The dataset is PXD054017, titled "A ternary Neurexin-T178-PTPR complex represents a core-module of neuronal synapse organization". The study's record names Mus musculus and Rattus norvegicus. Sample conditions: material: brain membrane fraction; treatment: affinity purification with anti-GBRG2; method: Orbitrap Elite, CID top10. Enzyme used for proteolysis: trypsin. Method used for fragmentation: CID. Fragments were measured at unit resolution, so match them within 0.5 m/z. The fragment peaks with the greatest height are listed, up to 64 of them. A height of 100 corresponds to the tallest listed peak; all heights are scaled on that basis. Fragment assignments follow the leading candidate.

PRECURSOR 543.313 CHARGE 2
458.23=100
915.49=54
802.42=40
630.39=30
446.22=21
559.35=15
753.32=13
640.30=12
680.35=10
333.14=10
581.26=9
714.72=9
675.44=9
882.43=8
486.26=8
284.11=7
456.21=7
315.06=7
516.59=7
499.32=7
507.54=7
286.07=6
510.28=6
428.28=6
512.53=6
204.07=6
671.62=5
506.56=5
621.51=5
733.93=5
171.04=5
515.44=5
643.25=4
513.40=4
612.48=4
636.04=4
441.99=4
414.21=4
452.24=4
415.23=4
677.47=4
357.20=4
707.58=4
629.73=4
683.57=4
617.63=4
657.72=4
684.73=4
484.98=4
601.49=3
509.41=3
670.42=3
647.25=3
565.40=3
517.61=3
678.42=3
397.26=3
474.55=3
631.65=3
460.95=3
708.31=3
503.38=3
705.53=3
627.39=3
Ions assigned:
- y2, 204.07
- y3, 333.14
- y4, 446.22
- y5, 559.35
- y6, 630.39
- y7, 802.42
- y8, 915.49
- y8(2+), 458.23
- b2, 171.04
- b3, 284.11
- b4, 456.21
- b6, 640.30
- b7, 753.32
- b8, 882.43
Leading candidate: AVLD(+57.02)ALLEGK
Match probability: 0.90
Modified residues: carbamidomethylation on D4 | Chemical formula: C48H84N12O16 | Monoisotopic mass: 1084.6128 Da | Intensity explained: 58% | Cleavages seen: 7 of 9 | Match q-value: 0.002 | Precursor neutral mass: 1084.611 Da